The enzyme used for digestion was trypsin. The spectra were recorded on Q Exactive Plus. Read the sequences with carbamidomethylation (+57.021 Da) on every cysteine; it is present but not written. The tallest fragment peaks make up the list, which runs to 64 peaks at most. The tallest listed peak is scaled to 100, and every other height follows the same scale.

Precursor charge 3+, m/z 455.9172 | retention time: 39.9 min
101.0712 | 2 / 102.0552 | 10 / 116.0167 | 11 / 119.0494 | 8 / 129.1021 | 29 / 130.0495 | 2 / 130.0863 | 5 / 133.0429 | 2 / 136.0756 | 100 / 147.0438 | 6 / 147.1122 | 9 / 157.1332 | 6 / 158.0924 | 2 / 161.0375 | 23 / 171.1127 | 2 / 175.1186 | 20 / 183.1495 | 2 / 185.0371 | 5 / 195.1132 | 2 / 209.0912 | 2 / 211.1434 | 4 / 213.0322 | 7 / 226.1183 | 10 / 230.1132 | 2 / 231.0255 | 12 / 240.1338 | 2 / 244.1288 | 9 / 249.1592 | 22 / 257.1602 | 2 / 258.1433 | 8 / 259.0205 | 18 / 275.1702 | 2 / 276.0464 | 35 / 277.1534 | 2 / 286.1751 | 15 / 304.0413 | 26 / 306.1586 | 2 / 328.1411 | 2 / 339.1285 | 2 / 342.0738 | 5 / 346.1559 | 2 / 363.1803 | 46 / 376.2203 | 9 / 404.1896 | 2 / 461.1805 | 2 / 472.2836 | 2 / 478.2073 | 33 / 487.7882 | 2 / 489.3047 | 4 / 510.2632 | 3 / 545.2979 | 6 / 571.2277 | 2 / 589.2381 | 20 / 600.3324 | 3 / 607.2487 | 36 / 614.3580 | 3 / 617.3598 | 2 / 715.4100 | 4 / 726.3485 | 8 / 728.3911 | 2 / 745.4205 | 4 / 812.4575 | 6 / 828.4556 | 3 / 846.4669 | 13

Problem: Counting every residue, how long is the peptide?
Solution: 11 residues long.

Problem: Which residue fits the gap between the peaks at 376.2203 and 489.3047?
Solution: Here the gap is 113.0844, a match for leucine or isoleucine (L/I) with its residue mass of 113.0841.

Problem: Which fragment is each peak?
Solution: 136.0756: immonium Y, 129.1021: y1-H2O, 249.1592: a2, 846.4669: y7, 376.2203: y3, 147.1122: y1, 258.1433: y2-NH3, 545.2979: y9²⁺, 130.0863: y1-NH3, 745.4205: y6, 489.3047: y4, 828.4556: y7-H2O, 600.3324: y5-NH3, 728.3911: y6-NH3, 617.3598: y5, 257.1602: y2-H2O, 275.1702: y2, 487.7882: y8²⁺, 277.1534: b2, 101.0712: immonium Q, 472.2836: y4-NH3

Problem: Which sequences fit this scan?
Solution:
1. YLDKTQQLTQK, high

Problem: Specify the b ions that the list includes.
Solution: b2.

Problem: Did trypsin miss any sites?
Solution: Yes, 1; the enzyme did not cut after K4.

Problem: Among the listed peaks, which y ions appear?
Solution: y1, y2, y3, y4, y5, y6, y7, y8 and y9.